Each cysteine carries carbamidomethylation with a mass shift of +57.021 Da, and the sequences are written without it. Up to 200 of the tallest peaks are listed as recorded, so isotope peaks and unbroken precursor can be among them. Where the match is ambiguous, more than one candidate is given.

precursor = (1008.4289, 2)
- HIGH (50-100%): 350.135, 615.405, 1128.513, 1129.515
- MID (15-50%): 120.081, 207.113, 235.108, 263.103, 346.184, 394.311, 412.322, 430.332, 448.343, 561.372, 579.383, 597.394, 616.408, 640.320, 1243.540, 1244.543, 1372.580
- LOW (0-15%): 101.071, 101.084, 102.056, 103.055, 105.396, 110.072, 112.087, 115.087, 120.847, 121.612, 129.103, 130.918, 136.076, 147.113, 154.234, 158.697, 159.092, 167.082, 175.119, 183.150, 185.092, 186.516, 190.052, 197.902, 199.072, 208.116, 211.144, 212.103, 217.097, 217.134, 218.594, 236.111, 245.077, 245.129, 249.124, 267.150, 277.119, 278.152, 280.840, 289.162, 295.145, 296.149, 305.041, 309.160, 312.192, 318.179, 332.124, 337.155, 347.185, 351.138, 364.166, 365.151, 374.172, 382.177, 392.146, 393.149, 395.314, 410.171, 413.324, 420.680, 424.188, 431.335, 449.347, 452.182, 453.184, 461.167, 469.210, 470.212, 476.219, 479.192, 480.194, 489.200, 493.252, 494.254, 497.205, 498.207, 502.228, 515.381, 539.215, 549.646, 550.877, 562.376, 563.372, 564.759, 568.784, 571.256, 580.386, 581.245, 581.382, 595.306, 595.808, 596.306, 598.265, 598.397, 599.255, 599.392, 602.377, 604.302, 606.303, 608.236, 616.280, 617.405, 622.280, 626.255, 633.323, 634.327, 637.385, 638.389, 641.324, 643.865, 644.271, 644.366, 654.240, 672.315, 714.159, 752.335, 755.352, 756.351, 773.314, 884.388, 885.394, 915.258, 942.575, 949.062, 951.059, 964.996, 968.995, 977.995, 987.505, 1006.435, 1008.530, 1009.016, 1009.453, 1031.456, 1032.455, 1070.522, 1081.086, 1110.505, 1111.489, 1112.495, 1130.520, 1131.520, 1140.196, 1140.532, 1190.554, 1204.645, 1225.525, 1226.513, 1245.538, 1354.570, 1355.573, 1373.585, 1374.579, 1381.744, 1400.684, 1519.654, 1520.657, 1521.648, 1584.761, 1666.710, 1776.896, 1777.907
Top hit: SFDFFEDPFEDFFGNR - firm, 99%
Mods: none
Molecular formula: C96H118N20O29
Precursor mass error: +2.9 ppm
Intensity explained: 62%
Backbone bonds with an ion: 14 of 15
Protein match: DnaJ homolog subfamily B member 6 (DNAJB6, O75190)
Residues: 111-126
Order taken from the database: S1-F2
Peak labels: 1128.513 (y9), 350.135 (b3), 1129.515 (y9 isotope), 120.081 (Imm-F), 235.108 (b2), 207.113 (a2), 1243.540 (y10), 640.320 (y5), 1372.580 (y11), 263.103 (int FD), 1244.543 (y10 isotope), 346.184 (y3), 1130.520 (y9 2nd isotope), 1519.654 (y12), 1520.657 (y12 isotope), 755.352 (y6), 1373.585 (y11 isotope), 267.150 (int FF-CO), 351.138 (b3 isotope), 469.210 (a4), 392.146 (int FED), 497.205 (b4), 493.252 (y4), 410.171 (int FDF), 884.388 (y7), 295.145 (int FF), 175.119 (y1), 277.119 (int FE), 1031.456 (y8), 539.215 (int DFFE), 479.192 (b4-H2O), 641.324 (y5 isotope), 1245.538 (y10 2nd isotope), 564.759 (y9++), 644.271 (b5), 756.351 (y6 isotope), 1521.648 (y12 2nd isotope), 1374.579 (y11 2nd isotope), 1111.489 (y9-NH3), 626.255 (b5-H2O), 489.200 (int FEDP), 1354.570 (y11-H2O), 1110.505 (y9-H2O), 236.111 (b2 isotope), 1666.710 (y13), 217.134 (int PF-CO), 374.172 (int PFE), 1131.520 (y9 3rd isotope), 347.185 (y3 isotope), 208.116 (a2 isotope), 332.124 (b3-H2O), 393.149 (int FED isotope), 470.212 (a4 isotope), 773.314 (b6), 424.188 (int FFE), 1032.455 (y8 isotope), 1226.513 (y10-NH3), 1112.495 (y9-NH3 isotope), 249.124 (int FE-CO), 616.280 (a5), 885.394 (y7 isotope), 498.207 (b4 isotope), 480.194 (b4-H2O isotope), 1225.525 (y10-H2O), 494.254 (y4 isotope), 289.162 (y2), 245.129 (int PF), 102.056 (Imm-E), 217.097 (b2-H2O), 245.077 (int ED), 296.149 (int FF isotope), 112.087 (Imm-R-NH3)

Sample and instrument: Species of origin: Homo sapiens. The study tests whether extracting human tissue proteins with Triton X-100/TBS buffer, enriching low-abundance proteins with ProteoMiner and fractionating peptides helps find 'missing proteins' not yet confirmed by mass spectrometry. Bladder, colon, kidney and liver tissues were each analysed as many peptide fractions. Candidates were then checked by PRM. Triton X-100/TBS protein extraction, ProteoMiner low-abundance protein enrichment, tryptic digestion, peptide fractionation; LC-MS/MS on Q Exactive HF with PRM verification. Sample conditions: material: kidney tissue; method: LC-MS/MS, Q Exactive HF. Fragmentation technique: HCD.